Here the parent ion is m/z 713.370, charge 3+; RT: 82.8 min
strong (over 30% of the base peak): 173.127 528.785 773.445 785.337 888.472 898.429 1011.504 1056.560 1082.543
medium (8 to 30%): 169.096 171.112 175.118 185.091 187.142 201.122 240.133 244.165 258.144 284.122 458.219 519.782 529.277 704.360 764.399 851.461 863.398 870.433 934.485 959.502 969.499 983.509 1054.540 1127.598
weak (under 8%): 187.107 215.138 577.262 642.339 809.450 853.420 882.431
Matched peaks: [(175.12, "y1 +R"), (773.45, "y7"), (888.47, "y8 +D"), (959.50, "y9 +A"), (1056.56, "y10 +P"), (528.79, "y10(2+)"), (1127.60, "y11 +A"), (785.34, "b6"), (898.43, "b7 +L"), (1011.50, "b8 +L"), (1082.54, "b9 +A"), (519.78, "y10-H2O(2+)"), (983.51, "a8"), (1054.54, "a9"), (169.10, "int AP"), (173.13, "int TV-CO"), (201.12, "int TV"), (240.13, "int APA"), (258.14, "int GTV"), (284.12, "int PAD")]
Match: [Acetyl]-AREQEELLAPADGTVELVR
Confidence in the match: strong, 90%
Runners-up: n/a
Theoretical neutral mass: 2137.1015 Da
Protein match: Thymidine phosphorylase (TYMP, P19971)
Location: 375-393
Species: Homo sapiens
Precursor neutral mass: 2137.088 Da

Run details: Organism of origin: Homo sapiens. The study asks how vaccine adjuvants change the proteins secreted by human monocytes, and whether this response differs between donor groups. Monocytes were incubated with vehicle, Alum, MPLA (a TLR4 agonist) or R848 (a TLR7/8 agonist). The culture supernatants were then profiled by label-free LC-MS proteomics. Proteins were subjected to digestion with trypsin. Ions fragmented via HCD.